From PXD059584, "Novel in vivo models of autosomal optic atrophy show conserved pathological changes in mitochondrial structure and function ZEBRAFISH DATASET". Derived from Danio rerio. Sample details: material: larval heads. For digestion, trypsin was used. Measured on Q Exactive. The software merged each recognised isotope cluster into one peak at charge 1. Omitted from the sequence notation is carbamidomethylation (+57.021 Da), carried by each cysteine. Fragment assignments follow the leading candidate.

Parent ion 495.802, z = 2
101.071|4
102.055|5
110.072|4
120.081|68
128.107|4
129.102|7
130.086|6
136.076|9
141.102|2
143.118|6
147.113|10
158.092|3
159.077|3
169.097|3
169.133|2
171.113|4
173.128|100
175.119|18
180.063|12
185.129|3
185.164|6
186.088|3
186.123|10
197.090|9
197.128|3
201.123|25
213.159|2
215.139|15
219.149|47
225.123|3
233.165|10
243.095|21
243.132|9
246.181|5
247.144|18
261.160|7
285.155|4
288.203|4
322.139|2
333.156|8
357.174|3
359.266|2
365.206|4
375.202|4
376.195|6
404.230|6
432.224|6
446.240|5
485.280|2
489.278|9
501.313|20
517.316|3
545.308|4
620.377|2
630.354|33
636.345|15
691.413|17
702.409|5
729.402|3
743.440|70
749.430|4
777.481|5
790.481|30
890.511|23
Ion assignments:
| m/z | ion |
|---|---|
| 147.113 | y_1 +K |
| 246.181 | y_2 +V |
| 359.266 | y_3 +I |
| 620.377 | y_5 +NF |
| 691.413 | y_6 +A |
| 790.481 | y_7 +V |
| 201.123 | b_2 +SI |
| 129.102 | y_1-H2O |
| 130.086 | y_1-NH3 |
| 173.128 | a_2 |
| 285.155 | internal VAN |
| 333.156 | internal ANF |
| 375.202 | internal NFI |
| 432.224 | internal VANF |
| 446.240 | internal ANFI |
| 120.081 | imm F |
Ranking:
#1 SIVANFIVK | toss-up
#2 SLVANFIVK | toss-up
The I/L forms fit the peaks equally well.